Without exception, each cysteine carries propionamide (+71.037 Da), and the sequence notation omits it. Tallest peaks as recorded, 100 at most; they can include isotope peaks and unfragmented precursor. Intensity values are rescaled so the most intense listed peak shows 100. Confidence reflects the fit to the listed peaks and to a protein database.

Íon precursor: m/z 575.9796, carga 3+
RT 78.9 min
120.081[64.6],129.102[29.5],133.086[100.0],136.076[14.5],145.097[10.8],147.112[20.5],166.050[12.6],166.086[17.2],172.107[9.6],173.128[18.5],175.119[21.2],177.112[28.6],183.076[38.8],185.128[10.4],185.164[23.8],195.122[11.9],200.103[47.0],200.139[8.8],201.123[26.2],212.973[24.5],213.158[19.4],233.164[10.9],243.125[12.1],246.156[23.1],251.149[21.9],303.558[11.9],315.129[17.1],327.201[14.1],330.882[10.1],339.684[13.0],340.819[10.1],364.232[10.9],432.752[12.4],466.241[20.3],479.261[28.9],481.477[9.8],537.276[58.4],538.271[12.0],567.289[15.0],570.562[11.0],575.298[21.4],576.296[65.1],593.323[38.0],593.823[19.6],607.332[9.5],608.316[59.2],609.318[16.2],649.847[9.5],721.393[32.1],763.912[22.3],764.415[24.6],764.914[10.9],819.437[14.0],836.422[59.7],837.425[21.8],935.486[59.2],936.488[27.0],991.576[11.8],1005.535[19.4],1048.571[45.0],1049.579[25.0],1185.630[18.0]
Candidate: AQDILHLVDLAAQYR (firm, 99%)
PTMs: none | Elemental formula: C77H124N22O23 | Precursor mass error: -2.3 ppm | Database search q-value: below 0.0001 | Precursor neutral mass: 1724.917 Da
Assignments:
| m/z | ion |
|---|---|
| 175.119 | y1 |
| 466.241 | y3 |
| 537.276 | y4 |
| 608.316 | y5 |
| 721.393 | y6 |
| 836.422 | y7 |
| 935.486 | y8 |
| 1048.571 | y9 |
| 1185.630 | y10 |
| 593.323 | y10^2 |
| 763.912 | y13^2 |
| 200.103 | b2 |
| 315.129 | b3 |
| 339.684 | b6^2 |
| 1005.535 | b9 |
| 819.437 | y14-NH3^2 |
| 183.076 | b2-NH3 |
| 172.107 | a2 |
| 185.128 | int(LA) |
| 185.164 | int(LV-CO) |
| 213.158 | int(LV) |
| 251.149 | int(LH) |
| 364.232 | int(ILH) |
| 479.261 | int(DILH) |
| 136.076 | imm(Y) |
| 593.823 | y10^2+i |
| 609.318 | y5+i |
| 764.415 | y13^2+i |
| 764.914 | y13^2+2i |
| 837.425 | y7+i |
| 936.488 | y8+i |
| 1049.579 | y9+i |

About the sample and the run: The sample is from Bos taurus. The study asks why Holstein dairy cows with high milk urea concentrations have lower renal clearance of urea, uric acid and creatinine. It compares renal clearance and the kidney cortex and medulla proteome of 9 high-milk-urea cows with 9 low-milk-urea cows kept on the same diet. Proteins were subjected to digestion with trypsin. The instrument used was Q Exactive HF.